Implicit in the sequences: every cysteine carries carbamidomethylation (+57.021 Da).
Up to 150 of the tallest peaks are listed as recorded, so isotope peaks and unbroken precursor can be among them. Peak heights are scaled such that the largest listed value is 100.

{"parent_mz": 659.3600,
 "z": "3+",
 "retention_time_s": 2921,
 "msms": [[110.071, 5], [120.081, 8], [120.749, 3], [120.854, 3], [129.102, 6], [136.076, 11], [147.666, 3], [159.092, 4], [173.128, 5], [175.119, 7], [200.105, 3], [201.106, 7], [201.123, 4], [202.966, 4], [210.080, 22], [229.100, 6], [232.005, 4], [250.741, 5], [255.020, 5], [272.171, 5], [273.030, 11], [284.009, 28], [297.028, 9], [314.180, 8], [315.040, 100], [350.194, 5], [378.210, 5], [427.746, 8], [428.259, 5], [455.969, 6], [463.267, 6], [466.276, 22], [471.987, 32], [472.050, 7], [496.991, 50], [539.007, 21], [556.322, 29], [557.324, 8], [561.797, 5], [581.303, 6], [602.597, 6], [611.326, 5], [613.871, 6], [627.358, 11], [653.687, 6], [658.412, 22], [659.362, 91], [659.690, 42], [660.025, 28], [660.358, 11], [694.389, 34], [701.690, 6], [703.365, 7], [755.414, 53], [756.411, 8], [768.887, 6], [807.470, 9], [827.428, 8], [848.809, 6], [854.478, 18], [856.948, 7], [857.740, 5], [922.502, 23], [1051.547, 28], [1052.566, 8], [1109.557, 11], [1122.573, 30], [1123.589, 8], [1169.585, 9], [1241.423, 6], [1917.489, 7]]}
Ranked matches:
#1 RLSAQAQVAEDILDKYR (confidence 99%)
Calculated mass: 1975.0487 Da
Precursor error: +4.8 ppm
Explained intensity: 36%
Bonds covered: 12 of 16
Protein: GTPase-activating protein and VPS9 domain-containing protein 1 (GAPVD1, Q14C86)
Position in protein: 1021-1037
Order not fixed by the main ion series: R1-A4, K15-Y16
Peak assignments: 175.119 [y1]; 466.276 [y3]; 581.303 [y4]; 694.389 [y5]; 807.470 [y6]; 922.502 [y7]; 1051.547 [y8]; 1122.573 [y9]; 561.797 [y9++]; 611.326 [y10++]; 428.259 [b4]; 556.322 [b5]; 627.358 [b6]; 314.180 [b6++]; 755.414 [b7]; 378.210 [b7++]; 854.478 [b8]; 427.746 [b8++]; 463.267 [b9++]; 1169.585 [b11]; 653.687 [parent-NH3+++]; 173.128 [LS-CO internal]; 200.105 [AQ internal]; 201.123 [LS internal]; 136.076 [Y immonium]; 557.324 [b5 13C]; 756.411 [b7 13C]

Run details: Derived from Homo sapiens. MS/MS fragmentation: HCD.